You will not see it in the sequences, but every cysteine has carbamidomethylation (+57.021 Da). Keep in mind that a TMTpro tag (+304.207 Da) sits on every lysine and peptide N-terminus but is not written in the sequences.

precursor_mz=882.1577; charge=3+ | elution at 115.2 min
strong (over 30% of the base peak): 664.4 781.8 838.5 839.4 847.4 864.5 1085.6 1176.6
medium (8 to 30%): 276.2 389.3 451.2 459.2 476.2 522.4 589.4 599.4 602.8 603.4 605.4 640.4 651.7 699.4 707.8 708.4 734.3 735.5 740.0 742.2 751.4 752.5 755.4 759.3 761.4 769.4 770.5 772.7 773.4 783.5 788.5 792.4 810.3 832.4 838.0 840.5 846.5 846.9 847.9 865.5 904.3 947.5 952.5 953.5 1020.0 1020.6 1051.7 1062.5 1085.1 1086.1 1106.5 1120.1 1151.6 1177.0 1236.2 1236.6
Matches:
* DVVAVYVTAGADQVLSYLSLTR 0.99
Mass error: +2.6 ppm
Matched intensity: 16%
Protein match: Long-chain-fatty-acid--CoA ligase (KY5_6717, A0A291QJX0)
Position in protein: 77-98
Peaks accounted for: y2 (276.2), y3 (389.3), y4-NH3 (459.2), y4 (476.2), y5 (589.4), y6 (752.5), b5 (788.5), b14²⁺ (846.9), y8 (952.5), y9 (1051.7), b18²⁺ (1085.6), b8 (1151.6)

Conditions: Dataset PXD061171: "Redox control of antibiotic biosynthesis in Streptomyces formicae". Origin (species): Streptomyces formicae. The proteins were cleaved with trypsin. Run on Orbitrap Eclipse, fragmented with CID. Fragment masses are of low resolution, good to about 0.5 m/z.